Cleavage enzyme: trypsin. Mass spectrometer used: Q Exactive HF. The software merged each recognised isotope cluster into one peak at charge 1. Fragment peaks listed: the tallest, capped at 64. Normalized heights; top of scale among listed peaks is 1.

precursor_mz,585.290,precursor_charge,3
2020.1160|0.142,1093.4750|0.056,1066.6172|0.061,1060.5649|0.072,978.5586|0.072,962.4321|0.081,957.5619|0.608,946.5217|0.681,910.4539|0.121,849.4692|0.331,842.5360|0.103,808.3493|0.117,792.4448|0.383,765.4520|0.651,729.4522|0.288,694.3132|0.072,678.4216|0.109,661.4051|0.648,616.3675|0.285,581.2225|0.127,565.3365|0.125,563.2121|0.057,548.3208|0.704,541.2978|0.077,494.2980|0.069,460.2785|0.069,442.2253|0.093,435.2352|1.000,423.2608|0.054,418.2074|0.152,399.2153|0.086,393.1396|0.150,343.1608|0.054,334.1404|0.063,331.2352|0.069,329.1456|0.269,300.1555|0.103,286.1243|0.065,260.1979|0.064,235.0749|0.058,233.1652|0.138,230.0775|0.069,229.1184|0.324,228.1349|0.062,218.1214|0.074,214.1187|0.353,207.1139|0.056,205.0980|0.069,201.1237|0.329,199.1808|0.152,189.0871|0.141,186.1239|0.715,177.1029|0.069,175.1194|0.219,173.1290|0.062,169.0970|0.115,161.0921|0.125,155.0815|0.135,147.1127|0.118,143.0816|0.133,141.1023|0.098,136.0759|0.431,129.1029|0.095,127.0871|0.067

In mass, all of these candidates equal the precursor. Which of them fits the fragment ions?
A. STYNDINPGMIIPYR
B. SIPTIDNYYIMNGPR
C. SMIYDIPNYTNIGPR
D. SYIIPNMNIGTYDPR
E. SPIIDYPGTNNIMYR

Answer: A
The b and y ions that match come to 15 for A, 2 for B, 1 for C, 1 for D and 1 for E.

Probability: 99%
What each peak is:
m/z 435.2352: y3
m/z 548.3208: y4
m/z 946.5217: y8
m/z 661.4051: y5
m/z 136.0759: imm. Y
m/z 792.4448: y6
m/z 849.4692: y7
m/z 201.1237: int. DI-CO
m/z 229.1184: int. DI
m/z 175.1194: y1
m/z 418.2074: y3-NH3
m/z 393.1396: int. YND
m/z 189.0871: b2
m/z 155.0815: int. PG
m/z 581.2225: b5
m/z 161.0921: a2
m/z 808.3493: b7
m/z 962.4321: b9
m/z 218.1214: y3++
m/z 1060.5649: y9
m/z 694.3132: b6
m/z 230.0775: int. ND
m/z 127.0871: int. PG-CO
m/z 286.1243: int. PGM
m/z 334.1404: b3-H2O
m/z 228.1349: int. IN
m/z 563.2121: b5-H2O
m/z 1093.4750: b10
m/z 343.1608: int. NDI